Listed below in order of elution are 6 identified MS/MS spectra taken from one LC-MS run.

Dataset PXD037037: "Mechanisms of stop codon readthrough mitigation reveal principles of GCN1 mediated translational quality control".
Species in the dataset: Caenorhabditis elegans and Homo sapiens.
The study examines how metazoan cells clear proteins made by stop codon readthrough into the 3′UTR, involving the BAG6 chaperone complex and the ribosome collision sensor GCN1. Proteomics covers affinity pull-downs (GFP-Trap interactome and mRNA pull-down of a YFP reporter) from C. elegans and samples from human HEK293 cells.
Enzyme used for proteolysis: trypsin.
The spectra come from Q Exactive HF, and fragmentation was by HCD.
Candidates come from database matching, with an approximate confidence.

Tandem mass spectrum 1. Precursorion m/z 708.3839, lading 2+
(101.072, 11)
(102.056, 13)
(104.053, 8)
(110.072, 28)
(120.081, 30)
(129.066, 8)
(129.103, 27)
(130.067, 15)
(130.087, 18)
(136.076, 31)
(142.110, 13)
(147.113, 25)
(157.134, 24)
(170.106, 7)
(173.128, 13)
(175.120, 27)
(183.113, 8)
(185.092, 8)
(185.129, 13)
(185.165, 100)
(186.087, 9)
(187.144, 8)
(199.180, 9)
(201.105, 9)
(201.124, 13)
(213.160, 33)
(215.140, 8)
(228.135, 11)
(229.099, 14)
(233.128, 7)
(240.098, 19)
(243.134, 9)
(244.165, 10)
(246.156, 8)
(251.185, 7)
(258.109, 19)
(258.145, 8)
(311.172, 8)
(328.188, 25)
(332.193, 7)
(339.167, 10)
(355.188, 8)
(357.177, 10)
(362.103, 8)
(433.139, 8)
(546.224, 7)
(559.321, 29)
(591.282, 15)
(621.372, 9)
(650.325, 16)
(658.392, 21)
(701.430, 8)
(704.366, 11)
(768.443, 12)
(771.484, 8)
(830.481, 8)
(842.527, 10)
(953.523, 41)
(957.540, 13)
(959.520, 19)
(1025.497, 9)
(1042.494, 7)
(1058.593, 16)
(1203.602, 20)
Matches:
- LVDMDALVGGQGIK (0.99)
Modifications: none; Precursor mass error: +3.0 ppm; Explained intensity: 35%; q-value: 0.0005
Marked peaks:
(101.072, 11) "immonium Q"
(102.056, 13) "unassigned"
(104.053, 8) "immonium M"
(110.072, 28) "unassigned"
(120.081, 30) "unassigned"
(129.066, 8) "unassigned"
(129.103, 27) "y1-H2O"
(130.067, 15) "unassigned"
(130.087, 18) "y1-NH3"
(136.076, 31) "unassigned"
(142.110, 13) "unassigned"
(147.113, 25) "y1"
(157.134, 24) "unassigned"
(170.106, 7) "unassigned"
(173.128, 13) "unassigned"
(175.120, 27) "unassigned"
(183.113, 8) "unassigned"
(185.092, 8) "unassigned"
(185.129, 13) "unassigned"
(185.165, 100) "a2"
(186.087, 9) "unassigned"
(187.144, 8) "unassigned"
(199.180, 9) "unassigned"
(201.105, 9) "unassigned"
(201.124, 13) "unassigned"
(213.160, 33) "b2"
(215.140, 8) "unassigned"
(228.135, 11) "unassigned"
(229.099, 14) "unassigned"
(233.128, 7) "unassigned"
(240.098, 19) "unassigned"
(243.134, 9) "unassigned"
(244.165, 10) "unassigned"
(246.156, 8) "unassigned"
(251.185, 7) "unassigned"
(258.109, 19) "unassigned"
(258.145, 8) "unassigned"
(311.172, 8) "unassigned"
(328.188, 25) "b3"
(332.193, 7) "unassigned"
(339.167, 10) "unassigned"
(355.188, 8) "unassigned"
(357.177, 10) "unassigned"
(362.103, 8) "internal DMD"
(433.139, 8) "internal DMDA"
(546.224, 7) "unassigned"
(559.321, 29) "y6"
(591.282, 15) "unassigned"
(621.372, 9) "unassigned"
(650.325, 16) "unassigned"
(658.392, 21) "y7"
(701.430, 8) "unassigned"
(704.366, 11) "unassigned"
(768.443, 12) "unassigned"
(771.484, 8) "unassigned"
(830.481, 8) "unassigned"
(842.527, 10) "unassigned"
(953.523, 41) "unassigned"
(957.540, 13) "y10"
(959.520, 19) "unassigned"
(1025.497, 9) "unassigned"
(1042.494, 7) "unassigned"
(1058.593, 16) "unassigned"
(1203.602, 20) "y12"
Likely interfering peptide: EQVVEEIVSVAGR [z=2] - y1 175.120, b2 258.109, b3 357.177, y7 701.430, y8 830.481, y9 959.520, y10 1058.593

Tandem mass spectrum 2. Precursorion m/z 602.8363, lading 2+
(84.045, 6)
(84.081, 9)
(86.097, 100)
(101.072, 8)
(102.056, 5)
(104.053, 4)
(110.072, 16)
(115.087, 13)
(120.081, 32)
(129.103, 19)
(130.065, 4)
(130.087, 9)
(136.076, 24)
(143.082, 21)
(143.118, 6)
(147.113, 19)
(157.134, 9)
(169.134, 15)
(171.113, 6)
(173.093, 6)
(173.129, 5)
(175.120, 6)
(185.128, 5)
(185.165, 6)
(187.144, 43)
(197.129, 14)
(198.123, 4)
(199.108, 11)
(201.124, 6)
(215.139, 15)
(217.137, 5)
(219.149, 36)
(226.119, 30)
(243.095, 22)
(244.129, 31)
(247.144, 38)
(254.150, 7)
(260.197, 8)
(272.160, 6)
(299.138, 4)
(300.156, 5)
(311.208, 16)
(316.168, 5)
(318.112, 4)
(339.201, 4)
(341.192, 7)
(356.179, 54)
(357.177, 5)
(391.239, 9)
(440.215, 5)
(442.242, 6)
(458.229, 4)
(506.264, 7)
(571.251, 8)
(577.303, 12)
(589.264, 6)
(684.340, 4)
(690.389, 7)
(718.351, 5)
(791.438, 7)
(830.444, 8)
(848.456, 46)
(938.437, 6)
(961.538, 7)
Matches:
- AATIGTIADMIK (0.99)
Modifications: none; Precursor mass error: +3.9 ppm; Explained intensity: 45%; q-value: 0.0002
Marked peaks:
(84.045, 6) "unassigned"
(84.081, 9) "immonium K-NH3"
(86.097, 100) "immonium L/I"
(101.072, 8) "unassigned"
(102.056, 5) "unassigned"
(104.053, 4) "immonium M"
(110.072, 16) "unassigned"
(115.087, 13) "a2"
(120.081, 32) "unassigned"
(129.103, 19) "y1-H2O"
(130.065, 4) "unassigned"
(130.087, 9) "y1-NH3"
(136.076, 24) "unassigned"
(143.082, 21) "b2"
(143.118, 6) "unassigned"
(147.113, 19) "y1"
(157.134, 9) "unassigned"
(169.134, 15) "unassigned"
(171.113, 6) "unassigned"
(173.093, 6) "unassigned"
(173.129, 5) "unassigned"
(175.120, 6) "unassigned"
(185.128, 5) "unassigned"
(185.165, 6) "unassigned"
(187.144, 43) "unassigned"
(197.129, 14) "unassigned"
(198.123, 4) "unassigned"
(199.108, 11) "unassigned"
(201.124, 6) "unassigned"
(215.139, 15) "unassigned"
(217.137, 5) "unassigned"
(219.149, 36) "unassigned"
(226.119, 30) "b3-H2O"
(243.095, 22) "unassigned"
(244.129, 31) "b3"
(247.144, 38) "unassigned"
(254.150, 7) "internal TIG-H2O"
(260.197, 8) "y2"
(272.160, 6) "internal TIG"
(299.138, 4) "unassigned"
(300.156, 5) "internal IAD"
(311.208, 16) "unassigned"
(316.168, 5) "unassigned"
(318.112, 4) "internal ADM"
(339.201, 4) "b4-H2O"
(341.192, 7) "unassigned"
(356.179, 54) "unassigned"
(357.177, 5) "unassigned"
(391.239, 9) "y3"
(440.215, 5) "unassigned"
(442.242, 6) "unassigned"
(458.229, 4) "unassigned"
(506.264, 7) "y4"
(571.251, 8) "unassigned"
(577.303, 12) "y5"
(589.264, 6) "unassigned"
(684.340, 4) "unassigned"
(690.389, 7) "y6"
(718.351, 5) "unassigned"
(791.438, 7) "y7"
(830.444, 8) "y8-H2O"
(848.456, 46) "y8"
(938.437, 6) "unassigned"
(961.538, 7) "y9"

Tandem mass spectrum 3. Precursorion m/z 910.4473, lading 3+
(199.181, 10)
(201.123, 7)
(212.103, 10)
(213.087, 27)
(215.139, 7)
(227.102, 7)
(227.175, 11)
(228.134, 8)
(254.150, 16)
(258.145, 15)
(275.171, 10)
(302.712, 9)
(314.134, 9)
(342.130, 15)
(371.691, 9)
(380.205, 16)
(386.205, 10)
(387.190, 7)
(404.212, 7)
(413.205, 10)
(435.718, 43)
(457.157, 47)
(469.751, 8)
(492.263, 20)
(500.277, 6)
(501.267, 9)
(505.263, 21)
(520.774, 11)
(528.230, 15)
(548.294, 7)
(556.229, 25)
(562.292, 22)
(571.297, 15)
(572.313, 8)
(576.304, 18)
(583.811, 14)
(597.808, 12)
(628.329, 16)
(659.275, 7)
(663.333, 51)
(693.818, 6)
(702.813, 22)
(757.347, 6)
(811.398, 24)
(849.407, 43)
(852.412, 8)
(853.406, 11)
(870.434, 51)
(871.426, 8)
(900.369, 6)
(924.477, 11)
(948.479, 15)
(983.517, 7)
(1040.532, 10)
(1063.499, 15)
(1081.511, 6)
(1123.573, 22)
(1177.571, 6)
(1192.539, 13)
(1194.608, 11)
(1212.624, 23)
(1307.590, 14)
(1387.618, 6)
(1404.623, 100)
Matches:
- LPSTTQNQLGTALPDEDVWSATEQK (0.98)
Modifications: none; Precursor mass error: +0.3 ppm; Explained intensity: 63%; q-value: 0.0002
Marked peaks:
(199.181, 10) "unassigned"
(201.123, 7) "unassigned"
(212.103, 10) "unassigned"
(213.087, 27) "internal PD"
(215.139, 7) "unassigned"
(227.102, 7) "unassigned"
(227.175, 11) "unassigned"
(228.134, 8) "unassigned"
(254.150, 16) "unassigned"
(258.145, 15) "y2-NH3"
(275.171, 10) "y2"
(302.712, 9) "unassigned"
(314.134, 9) "unassigned"
(342.130, 15) "internal PDE"
(371.691, 9) "unassigned"
(380.205, 16) "unassigned"
(386.205, 10) "y3-H2O"
(387.190, 7) "y3-NH3"
(404.212, 7) "y3"
(413.205, 10) "unassigned"
(435.718, 43) "unassigned"
(457.157, 47) "internal PDED"
(469.751, 8) "unassigned"
(492.263, 20) "unassigned"
(500.277, 6) "b5"
(501.267, 9) "unassigned"
(505.263, 21) "y4"
(520.774, 11) "unassigned"
(528.230, 15) "unassigned"
(548.294, 7) "unassigned"
(556.229, 25) "internal PDEDV"
(562.292, 22) "unassigned"
(571.297, 15) "unassigned"
(572.313, 8) "unassigned"
(576.304, 18) "y5"
(583.811, 14) "unassigned"
(597.808, 12) "unassigned"
(628.329, 16) "b6"
(659.275, 7) "unassigned"
(663.333, 51) "y6"
(693.818, 6) "y12-H2O 2+"
(702.813, 22) "y12 2+"
(757.347, 6) "unassigned"
(811.398, 24) "unassigned"
(849.407, 43) "y7"
(852.412, 8) "b8-H2O"
(853.406, 11) "b8-NH3"
(870.434, 51) "b8"
(871.426, 8) "unassigned"
(900.369, 6) "unassigned"
(924.477, 11) "unassigned"
(948.479, 15) "y8"
(983.517, 7) "b9"
(1040.532, 10) "b10"
(1063.499, 15) "y9"
(1081.511, 6) "unassigned"
(1123.573, 22) "b11-H2O"
(1177.571, 6) "unassigned"
(1192.539, 13) "y10"
(1194.608, 11) "b12-H2O"
(1212.624, 23) "b12"
(1307.590, 14) "y11"
(1387.618, 6) "y12-NH3"
(1404.623, 100) "y12"

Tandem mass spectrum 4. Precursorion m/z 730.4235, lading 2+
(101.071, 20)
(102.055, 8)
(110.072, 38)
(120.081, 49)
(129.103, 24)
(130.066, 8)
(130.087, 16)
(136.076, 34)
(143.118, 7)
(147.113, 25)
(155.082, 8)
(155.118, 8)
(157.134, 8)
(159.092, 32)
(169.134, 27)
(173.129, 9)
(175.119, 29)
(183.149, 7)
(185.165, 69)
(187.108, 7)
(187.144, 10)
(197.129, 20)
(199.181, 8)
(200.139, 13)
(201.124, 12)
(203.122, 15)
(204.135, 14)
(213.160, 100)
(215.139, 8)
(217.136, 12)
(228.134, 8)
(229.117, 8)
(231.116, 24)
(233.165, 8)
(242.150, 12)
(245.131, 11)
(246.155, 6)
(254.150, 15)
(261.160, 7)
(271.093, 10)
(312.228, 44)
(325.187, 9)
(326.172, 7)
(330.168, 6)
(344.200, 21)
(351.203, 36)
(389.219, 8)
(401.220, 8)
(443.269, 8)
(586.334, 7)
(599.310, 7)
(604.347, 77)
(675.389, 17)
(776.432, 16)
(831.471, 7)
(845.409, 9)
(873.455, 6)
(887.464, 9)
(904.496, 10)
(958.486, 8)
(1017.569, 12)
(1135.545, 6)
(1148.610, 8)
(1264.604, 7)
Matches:
- VIVMLQTAPGVFGK (0.99)
Modifications: none; Precursor mass error: +3.8 ppm; Explained intensity: 63%; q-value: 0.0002
Marked peaks:
(101.071, 20) "immonium Q"
(102.055, 8) "unassigned"
(110.072, 38) "unassigned"
(120.081, 49) "immonium F"
(129.103, 24) "y1-H2O"
(130.066, 8) "unassigned"
(130.087, 16) "y1-NH3"
(136.076, 34) "unassigned"
(143.118, 7) "unassigned"
(147.113, 25) "y1"
(155.082, 8) "internal PG"
(155.118, 8) "unassigned"
(157.134, 8) "unassigned"
(159.092, 32) "unassigned"
(169.134, 27) "unassigned"
(173.129, 9) "unassigned"
(175.119, 29) "unassigned"
(183.149, 7) "unassigned"
(185.165, 69) "a2"
(187.108, 7) "y2-NH3"
(187.144, 10) "unassigned"
(197.129, 20) "unassigned"
(199.181, 8) "unassigned"
(200.139, 13) "unassigned"
(201.124, 12) "unassigned"
(203.122, 15) "internal VM-CO"
(204.135, 14) "y2"
(213.160, 100) "b2"
(215.139, 8) "unassigned"
(217.136, 12) "internal ML-CO"
(228.134, 8) "unassigned"
(229.117, 8) "unassigned"
(231.116, 24) "internal VM"
(233.165, 8) "unassigned"
(242.150, 12) "internal LQ"
(245.131, 11) "internal ML"
(246.155, 6) "unassigned"
(254.150, 15) "internal PGV"
(261.160, 7) "unassigned"
(271.093, 10) "unassigned"
(312.228, 44) "b3"
(325.187, 9) "internal APGV"
(326.172, 7) "unassigned"
(330.168, 6) "unassigned"
(344.200, 21) "internal IVM"
(351.203, 36) "y3"
(389.219, 8) "unassigned"
(401.220, 8) "internal PGVF"
(443.269, 8) "b4"
(586.334, 7) "unassigned"
(599.310, 7) "unassigned"
(604.347, 77) "y6"
(675.389, 17) "y7"
(776.432, 16) "y8"
(831.471, 7) "unassigned"
(845.409, 9) "unassigned"
(873.455, 6) "unassigned"
(887.464, 9) "y9-NH3"
(904.496, 10) "y9"
(958.486, 8) "unassigned"
(1017.569, 12) "y10"
(1135.545, 6) "unassigned"
(1148.610, 8) "y11"
(1264.604, 7) "unassigned"

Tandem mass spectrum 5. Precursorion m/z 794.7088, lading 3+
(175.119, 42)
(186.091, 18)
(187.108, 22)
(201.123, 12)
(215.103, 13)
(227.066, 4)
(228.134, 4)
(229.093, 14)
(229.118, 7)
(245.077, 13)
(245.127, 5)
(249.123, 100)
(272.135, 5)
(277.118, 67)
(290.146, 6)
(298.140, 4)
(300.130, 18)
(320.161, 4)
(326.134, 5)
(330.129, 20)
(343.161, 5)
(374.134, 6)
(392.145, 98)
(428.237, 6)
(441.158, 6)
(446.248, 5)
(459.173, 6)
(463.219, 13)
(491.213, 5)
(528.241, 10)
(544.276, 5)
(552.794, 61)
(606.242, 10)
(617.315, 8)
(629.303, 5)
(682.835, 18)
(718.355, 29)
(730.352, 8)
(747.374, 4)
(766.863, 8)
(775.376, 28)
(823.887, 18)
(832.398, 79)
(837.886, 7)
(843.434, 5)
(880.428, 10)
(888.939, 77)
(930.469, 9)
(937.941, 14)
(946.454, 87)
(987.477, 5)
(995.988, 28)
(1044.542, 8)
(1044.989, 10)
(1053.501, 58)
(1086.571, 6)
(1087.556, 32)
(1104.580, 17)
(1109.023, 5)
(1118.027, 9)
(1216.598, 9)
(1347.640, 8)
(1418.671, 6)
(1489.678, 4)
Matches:
- FEDVDINNAMEPFLTAERDR (0.99)
Modifications: none; Precursor mass error: +3.7 ppm; Explained intensity: 94%; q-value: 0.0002
Marked peaks:
(175.119, 42) "y1"
(186.091, 18) "unassigned"
(187.108, 22) "internal DV-CO"
(201.123, 12) "internal DI-CO"
(215.103, 13) "internal DV"
(227.066, 4) "internal ED-H2O"
(228.134, 4) "internal IN"
(229.093, 14) "internal NN"
(229.118, 7) "internal DI"
(245.077, 13) "internal ED"
(245.127, 5) "internal PF"
(249.123, 100) "a2"
(272.135, 5) "y2-H2O"
(277.118, 67) "b2"
(290.146, 6) "y2"
(298.140, 4) "unassigned"
(300.130, 18) "internal NNA"
(320.161, 4) "unassigned"
(326.134, 5) "unassigned"
(330.129, 20) "internal DVD"
(343.161, 5) "internal DIN"
(374.134, 6) "b3-H2O"
(392.145, 98) "b3"
(428.237, 6) "y3-H2O"
(441.158, 6) "unassigned"
(446.248, 5) "y3"
(459.173, 6) "internal EDVD"
(463.219, 13) "a4"
(491.213, 5) "b4"
(528.241, 10) "unassigned"
(544.276, 5) "y9-NH3 2+"
(552.794, 61) "y9 2+"
(606.242, 10) "b5"
(617.315, 8) "y10 2+"
(629.303, 5) "y5-NH3"
(682.835, 18) "y11 2+"
(718.355, 29) "y12 2+"
(730.352, 8) "y6-NH3"
(747.374, 4) "y6"
(766.863, 8) "y13-NH3 2+"
(775.376, 28) "y13 2+"
(823.887, 18) "y14-NH3 2+"
(832.398, 79) "y14 2+"
(837.886, 7) "unassigned"
(843.434, 5) "y7-NH3"
(880.428, 10) "y15-NH3 2+"
(888.939, 77) "y15 2+"
(930.469, 9) "unassigned"
(937.941, 14) "y16-NH3 2+"
(946.454, 87) "y16 2+"
(987.477, 5) "y17-NH3 2+"
(995.988, 28) "y17 2+"
(1044.542, 8) "unassigned"
(1044.989, 10) "y18-NH3 2+"
(1053.501, 58) "y18 2+"
(1086.571, 6) "y9-H2O"
(1087.556, 32) "y9-NH3"
(1104.580, 17) "y9"
(1109.023, 5) "y19-H2O 2+"
(1118.027, 9) "y19 2+"
(1216.598, 9) "y10-NH3"
(1347.640, 8) "y11-NH3"
(1418.671, 6) "y12-NH3"
(1489.678, 4) "unassigned"

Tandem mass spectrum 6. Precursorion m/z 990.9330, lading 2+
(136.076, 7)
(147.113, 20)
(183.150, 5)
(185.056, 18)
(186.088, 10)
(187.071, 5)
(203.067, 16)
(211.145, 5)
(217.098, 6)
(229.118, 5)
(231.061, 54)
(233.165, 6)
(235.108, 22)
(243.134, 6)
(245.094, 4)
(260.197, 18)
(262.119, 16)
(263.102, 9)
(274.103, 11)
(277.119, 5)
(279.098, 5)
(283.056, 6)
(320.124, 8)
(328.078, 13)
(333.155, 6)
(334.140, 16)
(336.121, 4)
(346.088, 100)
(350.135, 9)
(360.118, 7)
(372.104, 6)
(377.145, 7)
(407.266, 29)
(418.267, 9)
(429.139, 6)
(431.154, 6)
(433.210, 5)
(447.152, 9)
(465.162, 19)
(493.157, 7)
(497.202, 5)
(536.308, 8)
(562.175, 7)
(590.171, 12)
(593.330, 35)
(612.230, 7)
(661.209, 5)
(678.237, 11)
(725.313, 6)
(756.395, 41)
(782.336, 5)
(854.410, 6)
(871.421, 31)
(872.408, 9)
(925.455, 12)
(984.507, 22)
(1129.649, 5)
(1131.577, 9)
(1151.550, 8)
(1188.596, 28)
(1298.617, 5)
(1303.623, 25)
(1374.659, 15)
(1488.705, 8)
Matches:
- DDDFNADGFIDYGEFLK (0.99)
Modifications: none; Precursor mass error: +4.5 ppm; Explained intensity: 76%; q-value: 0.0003
Marked peaks:
(136.076, 7) "immonium Y"
(147.113, 20) "y1"
(183.150, 5) "unassigned"
(185.056, 18) "unassigned"
(186.088, 10) "internal NA"
(187.071, 5) "internal AD"
(203.067, 16) "a2"
(211.145, 5) "unassigned"
(217.098, 6) "unassigned"
(229.118, 5) "internal ID"
(231.061, 54) "b2"
(233.165, 6) "unassigned"
(235.108, 22) "internal DF-CO"
(243.134, 6) "unassigned"
(245.094, 4) "unassigned"
(260.197, 18) "y2"
(262.119, 16) "unassigned"
(263.102, 9) "internal DF"
(274.103, 11) "unassigned"
(277.119, 5) "internal EF"
(279.098, 5) "internal DY"
(283.056, 6) "unassigned"
(320.124, 8) "internal DGF"
(328.078, 13) "b3-H2O"
(333.155, 6) "unassigned"
(334.140, 16) "internal GEF"
(336.121, 4) "internal DYG"
(346.088, 100) "b3"
(350.135, 9) "internal YGE"
(360.118, 7) "unassigned"
(372.104, 6) "unassigned"
(377.145, 7) "internal DFN"
(407.266, 29) "y3"
(418.267, 9) "unassigned"
(429.139, 6) "unassigned"
(431.154, 6) "unassigned"
(433.210, 5) "internal DGFI"
(447.152, 9) "unassigned"
(465.162, 19) "a4"
(493.157, 7) "b4"
(497.202, 5) "internal YGEF"
(536.308, 8) "y4"
(562.175, 7) "unassigned"
(590.171, 12) "b5-NH3"
(593.330, 35) "y5"
(612.230, 7) "unassigned"
(661.209, 5) "b6-NH3"
(678.237, 11) "b6"
(725.313, 6) "unassigned"
(756.395, 41) "y6"
(782.336, 5) "unassigned"
(854.410, 6) "unassigned"
(871.421, 31) "y7"
(872.408, 9) "unassigned"
(925.455, 12) "unassigned"
(984.507, 22) "y8"
(1129.649, 5) "unassigned"
(1131.577, 9) "y9"
(1151.550, 8) "unassigned"
(1188.596, 28) "y10"
(1298.617, 5) "unassigned"
(1303.623, 25) "y11"
(1374.659, 15) "y12"
(1488.705, 8) "y13"
Likely interfering peptide: NFAAIHAEAPEFVEMSVEQEILVTGIK [z=3] - b2 262.119, b3 333.155, y4 418.267, b9 925.455, y10 1129.649, b11 1151.550, b12 1298.617